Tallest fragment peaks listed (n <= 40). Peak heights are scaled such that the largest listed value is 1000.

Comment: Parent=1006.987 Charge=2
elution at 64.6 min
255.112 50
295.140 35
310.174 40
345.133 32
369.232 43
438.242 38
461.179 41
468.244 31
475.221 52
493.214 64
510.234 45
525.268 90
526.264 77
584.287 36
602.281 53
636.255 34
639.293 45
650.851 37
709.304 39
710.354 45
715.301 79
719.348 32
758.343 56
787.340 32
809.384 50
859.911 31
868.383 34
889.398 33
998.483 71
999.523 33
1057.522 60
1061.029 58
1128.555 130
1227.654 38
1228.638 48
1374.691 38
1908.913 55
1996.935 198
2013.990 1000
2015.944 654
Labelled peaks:
  310.174 y2
  438.242 y3
  525.268 y4
  1057.522 y8
  1128.555 y9
  1227.654 y10
  1374.691 y11
  809.384 y13++
  859.911 y14++
  295.140 b2
  510.234 b4
  493.214 b4-NH3
  868.383 b7-NH3
  998.483 p-NH3++
Shortlist:
  FFTNEFVAYQQLSQYK	99%
Mods: none
Chemical formula: C96H133N21O27
Explained intensity: 21%
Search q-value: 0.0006
Residues whose order the peaks leave open: Y9-L12, Y15-K16

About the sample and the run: The sample was sourced from Bos taurus. Enzyme: trypsin. Mass spectrometer used: timsTOF Pro.